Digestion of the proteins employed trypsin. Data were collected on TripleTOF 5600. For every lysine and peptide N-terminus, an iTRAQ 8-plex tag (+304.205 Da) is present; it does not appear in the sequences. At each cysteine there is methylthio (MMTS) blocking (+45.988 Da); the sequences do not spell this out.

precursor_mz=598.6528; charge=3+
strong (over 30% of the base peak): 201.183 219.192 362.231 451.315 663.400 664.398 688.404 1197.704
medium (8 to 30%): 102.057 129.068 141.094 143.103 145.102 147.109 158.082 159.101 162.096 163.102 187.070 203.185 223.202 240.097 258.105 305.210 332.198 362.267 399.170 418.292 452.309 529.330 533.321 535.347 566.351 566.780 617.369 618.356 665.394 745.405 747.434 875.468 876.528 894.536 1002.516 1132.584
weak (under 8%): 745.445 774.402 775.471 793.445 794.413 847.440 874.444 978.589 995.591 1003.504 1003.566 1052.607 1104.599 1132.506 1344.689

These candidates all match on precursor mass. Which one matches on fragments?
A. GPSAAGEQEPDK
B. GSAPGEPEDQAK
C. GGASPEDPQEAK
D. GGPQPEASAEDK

Answer: A
Matches among the b and y ions: 9 for A, 2 for B, 2 for C and 3 for D.

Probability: 99%
Peak labels: 362.231 = b1 | 451.315 = y1 | 663.400 = y3 | 688.404 = b5 | 240.097 = AGE-H2O internal | 566.351 = y2 | 332.198 = y3++ | 745.405 = b6 | 258.105 = AGE internal | 305.210 = intact tag | 1002.516 = b8 | 874.444 = b7